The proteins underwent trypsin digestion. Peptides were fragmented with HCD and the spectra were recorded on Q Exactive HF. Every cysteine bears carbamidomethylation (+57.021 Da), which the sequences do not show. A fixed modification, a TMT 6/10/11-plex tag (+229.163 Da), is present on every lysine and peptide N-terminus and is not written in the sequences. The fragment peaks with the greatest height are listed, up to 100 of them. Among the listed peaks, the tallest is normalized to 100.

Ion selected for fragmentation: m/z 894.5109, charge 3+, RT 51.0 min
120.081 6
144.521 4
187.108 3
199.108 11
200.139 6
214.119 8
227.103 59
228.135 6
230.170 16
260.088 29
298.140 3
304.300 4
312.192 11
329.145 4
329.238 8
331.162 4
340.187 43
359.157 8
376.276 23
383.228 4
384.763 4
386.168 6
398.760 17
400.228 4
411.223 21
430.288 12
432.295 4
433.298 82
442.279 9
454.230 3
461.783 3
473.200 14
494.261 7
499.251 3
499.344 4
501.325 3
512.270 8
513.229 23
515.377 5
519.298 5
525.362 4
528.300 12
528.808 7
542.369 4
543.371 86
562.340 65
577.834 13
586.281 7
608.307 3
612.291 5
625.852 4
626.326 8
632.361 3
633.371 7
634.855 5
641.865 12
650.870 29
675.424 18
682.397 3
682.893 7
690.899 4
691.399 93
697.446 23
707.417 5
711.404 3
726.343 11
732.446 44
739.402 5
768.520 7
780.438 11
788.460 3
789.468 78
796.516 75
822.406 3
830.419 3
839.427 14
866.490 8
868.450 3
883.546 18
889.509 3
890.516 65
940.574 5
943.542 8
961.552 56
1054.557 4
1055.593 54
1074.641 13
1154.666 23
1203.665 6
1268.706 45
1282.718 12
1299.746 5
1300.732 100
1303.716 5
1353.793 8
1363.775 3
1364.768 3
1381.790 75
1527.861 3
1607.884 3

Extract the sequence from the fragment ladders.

Neutral precursor mass: 2680.511 Da, from m/z 894.5109 at charge 3+.

y series (read from the C-terminus; start 19.018, water plus a proton):
y1 376.276: +357.258 = K(+229.16)
y2 433.298: +57.022 = G
y3 562.340: +129.042 = E
y4 675.424: +113.084 = L/I
y5 732.446: +57.022 = G
y6 789.468: +57.022 = G
y7 890.516: +101.048 = T
y8 961.552: +71.036 = A
y9 1074.641: +113.089 = L/I
y11 1300.732: +226.091 = a gap that may be E + P (this step gives no order)
y13 1527.861: +227.129 = a gap that may be A + R, or L/I + N, or Q + V (this step gives no order)
Taking the last y ion from MH+ leaves 1153.66 = a gap, left open

b series, read from the N-terminus, starting from a proton (1.007):
b1 329.238: +328.231 = V with the terminal +229.16
b2 430.288: +101.050 = T
b3 543.371: +113.083 = L/I
b5 697.446: +154.075 = a gap that may be G + P (this step gives no order)
b6 796.516: +99.070 = V
b7 883.546: +87.030 = S
b8 940.574: +57.028 = G
b9 1055.593: +115.019 = D
b10 1154.666: +99.073 = V
b11 1268.706: +114.040 = N
b12 1381.790: +113.084 = L/I
b14 1607.884: +226.094 = a gap that may be E + P (this step gives no order)

Sequence with mass gaps: VTL[gap 154.075]VSGDVNL[gap 226.094]LATGGLEGK. Read L as L or I.

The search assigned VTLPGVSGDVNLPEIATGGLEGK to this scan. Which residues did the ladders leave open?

PG accounts for the 154.075 gap (calc. 154.074).
PE accounts for the 226.094 gap (calc. 226.095).
Whole peptide: calculated 2680.505 Da, measured 2680.511.

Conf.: 99%
Assignments:
ion	m/z
int(VS)	187.108
int(PE-CO)	199.108
int(NL-CO)	200.139
int(VN)	214.119
int(PE)	227.103
int(NL)	228.135
intact tag	230.170
int(SGD)	260.088
int(TLP)	312.192
int(DVN)	329.145
b1	329.238
int(LPE)	340.187
int(VSGD)	359.157
y1	376.276
int(GDVN)	386.168
int(PEIA)	411.223
b2	430.288
y2	433.298
int(NLPE)	454.230
int(PEIAT)	512.270
int(PGVSGD)	513.229
a3	515.377
b3-H2O	525.362
b3	543.371
y3	562.340
y11-H2O++	641.865
y11++	650.870
y4	675.424
b5	697.446
y12++	707.417
y5	732.446
a6	768.520
y6	789.468
b6	796.516
b7	883.546
y7	890.516
b8	940.574
y8-H2O	943.542
y8	961.552
b9	1055.593
y9	1074.641
b10	1154.666
b11	1268.706
y11-H2O	1282.718
y11	1300.732
a12	1353.793
b12-H2O	1363.775
b12-NH3	1364.768
b12	1381.790
y13	1527.861
b14	1607.884